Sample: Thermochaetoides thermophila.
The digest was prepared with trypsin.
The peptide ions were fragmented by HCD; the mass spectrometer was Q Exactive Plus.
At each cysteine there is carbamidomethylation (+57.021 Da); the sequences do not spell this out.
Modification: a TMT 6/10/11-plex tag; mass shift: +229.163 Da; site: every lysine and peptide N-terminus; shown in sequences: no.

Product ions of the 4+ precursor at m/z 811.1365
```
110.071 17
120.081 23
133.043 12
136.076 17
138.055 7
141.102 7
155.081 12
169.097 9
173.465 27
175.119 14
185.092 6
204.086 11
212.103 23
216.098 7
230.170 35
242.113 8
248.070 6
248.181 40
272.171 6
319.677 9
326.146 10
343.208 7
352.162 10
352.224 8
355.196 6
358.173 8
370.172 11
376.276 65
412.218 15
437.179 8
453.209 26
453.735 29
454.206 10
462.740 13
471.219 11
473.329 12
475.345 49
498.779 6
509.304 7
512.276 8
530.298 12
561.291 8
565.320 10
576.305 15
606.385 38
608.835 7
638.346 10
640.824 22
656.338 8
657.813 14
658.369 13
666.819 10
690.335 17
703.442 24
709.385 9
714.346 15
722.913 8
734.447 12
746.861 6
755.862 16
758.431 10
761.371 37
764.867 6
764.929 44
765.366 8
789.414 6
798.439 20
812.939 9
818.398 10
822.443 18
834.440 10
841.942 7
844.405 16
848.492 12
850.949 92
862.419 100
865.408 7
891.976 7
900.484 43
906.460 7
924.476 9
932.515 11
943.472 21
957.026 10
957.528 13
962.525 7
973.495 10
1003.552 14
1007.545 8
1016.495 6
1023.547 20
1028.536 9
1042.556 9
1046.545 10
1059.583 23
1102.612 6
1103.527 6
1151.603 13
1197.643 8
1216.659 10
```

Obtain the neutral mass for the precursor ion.
Mass (neutral) 3240.517 Da, computed as (m/z − 1.00728) × 4.

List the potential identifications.
AAHEANTVQEM(+15.99)TMSCFEPNNQMVK
Confidence in the match: 0.98

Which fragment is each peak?
imm H at 110.071, imm F at 120.081, imm C(cam) at 133.043, whole tag at 230.170, b4 2+ at 319.677, internal PNN at 326.146, b5 2+ at 355.196, y1 at 376.276, b6 2+ at 412.218, b7-H2O 2+ at 453.735, internal PNNQ at 454.206, b7 2+ at 462.740, y2 at 475.345, b3 at 509.304, b8 2+ at 512.276, y7 2+ at 530.298, b9 2+ at 576.305, y3 at 606.385, b4 at 638.346, b10 2+ at 640.824, b5 at 709.385, b11 2+ at 714.346, y4 at 734.447, b12-H2O 2+ at 755.862, b12 2+ at 764.867, b12 2+ isotope at 765.366, y5 at 848.492, b7-H2O at 906.460, b7 at 924.476, y6 at 962.525, b8 at 1023.547, y7-NH3 at 1042.556, y7 at 1059.583, b9 at 1151.603

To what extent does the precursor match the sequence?
The error is +2.8 ppm, given a calculated m/z of 811.1342.

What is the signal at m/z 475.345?
That's y2 at m/z 475.345, in other words the last 2 residues (VK), charge 1+.